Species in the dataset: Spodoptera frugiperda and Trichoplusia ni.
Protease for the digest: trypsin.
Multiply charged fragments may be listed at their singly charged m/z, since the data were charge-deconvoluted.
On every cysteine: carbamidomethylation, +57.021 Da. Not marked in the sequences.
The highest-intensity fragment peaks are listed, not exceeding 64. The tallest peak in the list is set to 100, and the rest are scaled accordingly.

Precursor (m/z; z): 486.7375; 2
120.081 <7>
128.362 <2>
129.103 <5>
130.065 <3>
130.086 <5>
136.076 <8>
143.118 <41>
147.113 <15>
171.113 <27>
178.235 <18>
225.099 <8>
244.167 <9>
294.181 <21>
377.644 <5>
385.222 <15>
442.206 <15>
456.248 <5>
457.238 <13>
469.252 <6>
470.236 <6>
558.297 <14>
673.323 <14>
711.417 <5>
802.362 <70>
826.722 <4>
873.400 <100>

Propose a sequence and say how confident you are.
VAEDTYFK
Reliability: almost certain, 99%

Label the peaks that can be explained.
y1 +K (147.113), y2 +F (294.181), y3 +Y (457.238), y4 +T (558.297), y5 +D (673.323), y6 +E (802.362), y7 +A (873.400), b2 +VA (171.113), y1-18 (129.103), y1-17 (130.086), a2 (143.118), immonium F (120.081), immonium Y (136.076)

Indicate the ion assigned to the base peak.
Peak at m/z 873.400, assigned y7: the last 7 residues (AEDTYFK), charge 1+.

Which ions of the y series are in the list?
y1, y2, y3, y4, y5, y6 and y7.